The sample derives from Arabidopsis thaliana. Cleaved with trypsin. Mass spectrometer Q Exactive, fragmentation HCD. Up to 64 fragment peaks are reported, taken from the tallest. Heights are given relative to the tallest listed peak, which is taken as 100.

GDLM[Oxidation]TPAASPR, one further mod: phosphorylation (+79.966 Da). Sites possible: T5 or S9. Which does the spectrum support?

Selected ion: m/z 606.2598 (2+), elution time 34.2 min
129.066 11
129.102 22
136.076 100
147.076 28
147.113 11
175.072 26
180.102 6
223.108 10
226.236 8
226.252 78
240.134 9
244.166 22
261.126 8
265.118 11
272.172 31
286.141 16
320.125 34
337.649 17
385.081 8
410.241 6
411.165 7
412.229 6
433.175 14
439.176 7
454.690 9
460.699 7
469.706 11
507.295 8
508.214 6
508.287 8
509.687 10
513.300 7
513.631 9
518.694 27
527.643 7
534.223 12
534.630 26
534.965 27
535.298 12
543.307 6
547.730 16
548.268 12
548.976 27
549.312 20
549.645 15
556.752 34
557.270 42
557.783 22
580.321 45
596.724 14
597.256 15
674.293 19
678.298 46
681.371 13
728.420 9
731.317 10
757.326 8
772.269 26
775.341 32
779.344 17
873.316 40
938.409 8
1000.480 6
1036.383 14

Answer: S9 (GDLM[Oxidation]TPAAS[Phospho]PR). A fit to y3 at 439.176, b5 at 534.223 and y6 at 678.298 is obtained with S9 and not with T5.

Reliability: almost certain
Marked peaks: 272.172 is y2, 439.176 is y3, 678.298 is y6, 779.344 is y7, 286.141 is b3, 433.175 is b4, 534.223 is b5, 412.229 is y4-H3PO4, 580.321 is y6-H3PO4, 681.371 is y7-H3PO4, 454.690 is y8-H2O^2, 557.270 is p-H3PO4^2, 597.256 is p-H2O^2, 240.134 is internal PAA